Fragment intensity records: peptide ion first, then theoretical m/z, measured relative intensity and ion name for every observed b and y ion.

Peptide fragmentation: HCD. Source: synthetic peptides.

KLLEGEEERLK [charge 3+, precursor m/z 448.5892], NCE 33
147.1128	43	y1
208.6526	5	y3 2+
242.1863	9	b2
260.1969	12	y2
273.1739	9	y4 2+
337.6952	5	y5 2+
355.2704	10	b3
416.2980	19	y3
430.7273	19	y7 2+
495.2485	28	y8 2+
541.3344	10	b5
542.7853	10	b9 2+
545.3406	50	y4
551.7906	41	y9 2+
608.3326	26	y10 2+
670.3770	5	b6
674.3832	50	y5
803.4258	12	y6
860.4472	100	y7
928.4622	5	b8
989.4898	79	y8
1102.5739	9	y9

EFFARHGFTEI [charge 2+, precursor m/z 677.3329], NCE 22
132.1019	2	y1
261.1445	4	y2
277.1183	10	b2
362.1922	11	y3
423.2063	2	b7 2+
424.1867	3	b3
465.7432	1	y8 2+
496.7405	8	b8 2+
509.2606	4	y4
539.2775	20	y9 2+
547.2643	25	b9 2+
566.2820	2	y5
611.7856	100	b10 2+
612.8116	13	y10 2+
651.3250	10	b5
703.3409	9	y6
788.3839	12	b6
845.4053	5	b7
859.4421	6	y7
930.4792	9	y8
992.4737	12	b8
1077.5476	10	y9
1093.5214	4	b9

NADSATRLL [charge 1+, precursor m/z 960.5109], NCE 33
186.0873	8	b2
301.1143	4	b3
388.1463	6	b4
401.2871	3	y3
459.1834	4	b5
502.3347	5	y4
560.2311	3	b6
573.3719	3	y5
660.4039	100	y6
716.3322	24	b7
775.4308	5	y7
829.4163	9	b8

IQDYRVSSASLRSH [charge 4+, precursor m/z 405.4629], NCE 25
156.0768	9	y1
242.1499	9	b2
300.1666	9	y5 2+
335.6852	5	y6 2+
357.1768	7	b3
379.2012	5	y7 2+
399.2099	5	y3
421.5582	64	y11 3+
422.7172	4	y8 2+
459.9005	100	y12 3+
502.5867	75	y13 3+
512.2939	9	y4
550.3020	2	y10 2+
599.3260	16	y5
631.8336	9	y11 2+
670.3631	5	y6
676.3413	4	b5
689.3471	7	y12 2+
757.3951	5	y7

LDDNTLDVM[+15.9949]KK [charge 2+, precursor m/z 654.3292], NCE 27
147.1128	15	y1
229.1183	32	b2
275.2078	13	y2
344.1452	23	b3
422.2432	20	y3
425.7388	3	y7 2+
458.1881	11	b4
482.7602	27	y8 2+
521.3116	37	y4
540.2737	100	y9 2+
559.2358	19	b5
597.7872	62	y10 2+
636.3385	54	y5
672.3199	4	b6
749.4226	50	y6
787.3469	10	b7
850.4703	25	y7
886.4153	2	b8
964.5132	14	y8
1079.5402	20	y9
1161.5457	3	b10
1194.5671	12	y10

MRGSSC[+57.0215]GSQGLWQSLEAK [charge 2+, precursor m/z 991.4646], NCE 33
147.1128	43	y1
218.1499	71	y2
288.1489	13	b2
347.1925	28	y3
460.2766	26	y4
476.1922	5	b9 2+
504.7029	15	b10 2+
519.2344	6	b5
547.3086	50	y5
561.2449	14	b11 2+
654.2846	30	b12 2+
675.3672	20	y6
679.2650	13	b6
718.3139	12	b13 2+
736.2865	7	b7
761.8299	15	b14 2+
823.3185	15	b8
861.4465	17	y7
882.8932	9	b16 2+
951.3771	28	b9
1008.3986	28	b10
1031.5520	9	y9
1121.4827	100	b11
1307.5620	55	b12
1435.6205	33	b13
1463.6947	9	y13
1522.6526	20	b14
1635.7366	7	b15
1764.7792	27	b16

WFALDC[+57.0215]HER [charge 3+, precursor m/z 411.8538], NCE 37
175.1190	58	y1
221.1139	21	y3 2+
301.1292	30	y4 2+
304.1616	45	y2
334.1550	3	b2
358.6427	23	y5 2+
405.1921	2	b3
415.1847	14	y6 2+
441.2205	51	y3
450.7032	5	y7 2+
601.2511	87	y4
716.2781	100	y5
829.3621	38	y6
900.3992	20	y7

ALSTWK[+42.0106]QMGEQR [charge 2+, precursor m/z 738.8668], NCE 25
175.1190	8	y1
185.1284	15	b2
272.1605	10	b3
303.1775	13	y2
432.2201	11	y3
489.2416	62	y4
552.7664	38	y8 2+
603.2902	13	y9 2+
620.2820	53	y5
646.8062	43	y10 2+
729.3930	67	b6
748.3406	62	y6
918.4462	100	y7
1104.5255	60	y8
1205.5731	13	y9
1292.6052	20	y10

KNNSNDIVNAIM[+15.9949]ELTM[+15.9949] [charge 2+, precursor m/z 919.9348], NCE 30
166.0532	45	y1
267.1009	100	y2
357.1881	4	b3
380.1850	18	y3
443.2249	1	b8 2+
444.2201	2	b4
500.2463	2	b9 2+
509.2276	9	y4
535.7649	14	b10 2+
558.2631	4	b5
592.3069	5	b11 2+
656.2630	24	y5
665.8246	11	b12 2+
673.2900	15	b6
730.3459	14	b13 2+
769.3470	14	y6
786.3741	25	b7
786.8879	3	b14 2+
837.4118	12	b15 2+
840.3842	4	y7
885.4424	38	b8
954.4271	8	y8
999.4854	11	b9
1053.4955	9	y9
1070.5225	20	b10
1166.5796	6	y10
1183.6066	33	b11
1330.6420	5	b12
1459.6846	4	b13
1572.7687	2	b14

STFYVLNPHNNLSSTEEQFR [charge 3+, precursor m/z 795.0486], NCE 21
175.1190	3	y1
189.0870	23	b2
322.1874	2	y2
336.1554	25	b3
448.7090	1	y7 2+
450.2459	3	y3
492.2251	2	y8 2+
499.2187	28	b4
579.2885	7	y4
598.2871	27	b5
644.3094	5	b11 2+
700.8515	10	b12 2+
708.3311	6	y5
711.3712	14	b6
731.3395	32	y12 2+
744.3675	4	b13 2+
779.8658	89	y13 2+
787.8835	1	b14 2+
809.3788	9	y6
825.4141	8	b7
836.8873	66	y14 2+
893.4294	100	y15 2+
896.4108	12	y7
902.9286	1	b16 2+
942.9636	79	y16 2+
983.4429	23	y8
1024.4952	69	y17 2+
1096.5270	2	y9
1098.0294	34	y18 2+
1324.6128	2	y11
1558.7245	1	y13